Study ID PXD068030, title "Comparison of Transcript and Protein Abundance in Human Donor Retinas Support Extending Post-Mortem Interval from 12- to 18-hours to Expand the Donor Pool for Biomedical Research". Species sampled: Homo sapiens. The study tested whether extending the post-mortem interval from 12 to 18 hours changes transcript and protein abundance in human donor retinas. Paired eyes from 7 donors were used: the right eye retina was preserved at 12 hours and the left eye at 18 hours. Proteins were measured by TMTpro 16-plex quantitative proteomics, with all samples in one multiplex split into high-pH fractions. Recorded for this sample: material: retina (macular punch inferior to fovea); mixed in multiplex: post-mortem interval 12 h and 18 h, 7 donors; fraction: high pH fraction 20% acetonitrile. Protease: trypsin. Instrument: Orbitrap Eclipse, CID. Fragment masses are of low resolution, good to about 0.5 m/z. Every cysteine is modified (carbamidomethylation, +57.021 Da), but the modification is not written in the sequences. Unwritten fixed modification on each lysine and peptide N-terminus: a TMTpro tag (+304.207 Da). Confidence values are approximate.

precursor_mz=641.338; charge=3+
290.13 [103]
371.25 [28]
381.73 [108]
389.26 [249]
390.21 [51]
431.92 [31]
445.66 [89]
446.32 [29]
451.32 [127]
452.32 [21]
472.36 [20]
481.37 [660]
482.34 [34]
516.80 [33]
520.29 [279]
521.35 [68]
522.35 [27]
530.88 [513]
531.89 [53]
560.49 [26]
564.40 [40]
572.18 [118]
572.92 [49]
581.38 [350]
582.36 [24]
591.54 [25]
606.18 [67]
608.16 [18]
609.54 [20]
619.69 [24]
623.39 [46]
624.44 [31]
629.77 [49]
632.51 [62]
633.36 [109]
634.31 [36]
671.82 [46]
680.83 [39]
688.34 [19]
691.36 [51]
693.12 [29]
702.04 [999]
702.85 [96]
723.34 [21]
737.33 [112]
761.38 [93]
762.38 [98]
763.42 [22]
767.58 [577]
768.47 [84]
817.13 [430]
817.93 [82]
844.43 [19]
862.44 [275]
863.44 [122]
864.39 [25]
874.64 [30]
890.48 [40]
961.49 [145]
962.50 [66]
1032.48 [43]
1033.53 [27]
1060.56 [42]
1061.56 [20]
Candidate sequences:
  EAEGAQAVTQLMVDR (near certain)
Molecular formula: C74[13C]7H137N21[15N]2O28S
Protein match: AP-3 complex subunit delta-1 (AP3D1, O14617)
Location: 542-556
Neutral mass: 1920.992 Da
Fragment matches: {"y2": 290.13, "y3-H2O": 371.25, "y3": 389.26, "y3 13C": 390.21, "y7++": 431.92, "y8++ or b7++": 481.37, "y9++": 516.80, "y4": 520.29, "y4 13C": 521.35, "b8++": 530.88, "y5": 633.36, "b4": 691.36, "b11++": 702.04, "y6": 761.38, "b5": 762.38, "b5 13C": 763.42, "b12++": 767.58, "b13++": 817.13, "y7": 862.44, "y7 13C": 863.44, "b14++": 874.64, "b6": 890.48, "y8 or b7": 961.49, "y9": 1032.48, "y9 13C": 1033.53, "b8": 1060.56, "b8 13C": 1061.56}